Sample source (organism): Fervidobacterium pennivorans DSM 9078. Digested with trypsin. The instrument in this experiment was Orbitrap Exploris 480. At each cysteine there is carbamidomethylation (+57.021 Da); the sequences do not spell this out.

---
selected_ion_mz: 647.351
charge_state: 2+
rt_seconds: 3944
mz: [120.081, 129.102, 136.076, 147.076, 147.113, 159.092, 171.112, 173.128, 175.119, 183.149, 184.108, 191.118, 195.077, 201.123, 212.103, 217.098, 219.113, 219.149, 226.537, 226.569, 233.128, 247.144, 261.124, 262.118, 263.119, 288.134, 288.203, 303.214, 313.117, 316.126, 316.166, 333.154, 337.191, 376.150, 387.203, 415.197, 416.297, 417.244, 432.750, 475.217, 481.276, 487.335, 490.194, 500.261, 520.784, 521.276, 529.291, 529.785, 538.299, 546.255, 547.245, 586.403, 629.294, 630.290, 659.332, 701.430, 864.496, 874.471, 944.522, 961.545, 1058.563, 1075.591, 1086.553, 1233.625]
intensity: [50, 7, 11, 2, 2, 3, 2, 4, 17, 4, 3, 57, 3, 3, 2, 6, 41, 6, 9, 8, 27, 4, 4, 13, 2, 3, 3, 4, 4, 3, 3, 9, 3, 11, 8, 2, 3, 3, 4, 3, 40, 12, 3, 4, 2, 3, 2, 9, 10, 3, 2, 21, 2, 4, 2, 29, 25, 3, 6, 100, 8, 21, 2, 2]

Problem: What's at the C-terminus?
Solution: That is arginine (R).

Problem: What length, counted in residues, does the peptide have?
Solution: Peptide length = 11 residues.

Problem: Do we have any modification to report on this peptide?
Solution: No, none.

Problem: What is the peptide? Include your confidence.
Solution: AFNPYDVAIKR [secure]

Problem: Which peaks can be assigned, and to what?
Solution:
- 120.081: immonium F
- 136.076: immonium Y
- 171.112: int VA
- 175.119: y1
- 184.108: int NP-CO
- 191.118: a2
- 212.103: int NP
- 219.113: b2
- 233.128: int PY-CO
- 261.124: int PY
- 262.118: int FN
- 303.214: y2
- 316.126: b3-NH3
- 333.154: b3
- 376.150: int PYD
- 416.297: y3
- 432.750: y7++
- 475.217: int PYDV
- 481.276: y8++
- 487.335: y4
- 490.194: int NPYD
- 529.291: y9-H2O++
- 529.785: y9-NH3++
- 538.299: y9++
- 546.255: int PYDVA
- 586.403: y5
- 701.430: y6
- 864.496: y7
- 944.522: y8-NH3
- 961.545: y8
- 1058.563: y9-NH3
- 1075.591: y9

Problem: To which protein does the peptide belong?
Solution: Amidohydrolase, imidazolonepropionase (Ferpe_0662, H9UB97), residues 93 to 103.

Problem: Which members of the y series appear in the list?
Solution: y1, y2, y3, y4, y5, y6, y7, y8 and y9.

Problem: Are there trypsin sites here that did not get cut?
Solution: Cleavage was missed after K10, for a total of 1.

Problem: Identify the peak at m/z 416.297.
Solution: It is y3 at m/z 416.297: the last 3 residues (IKR), charge 1+.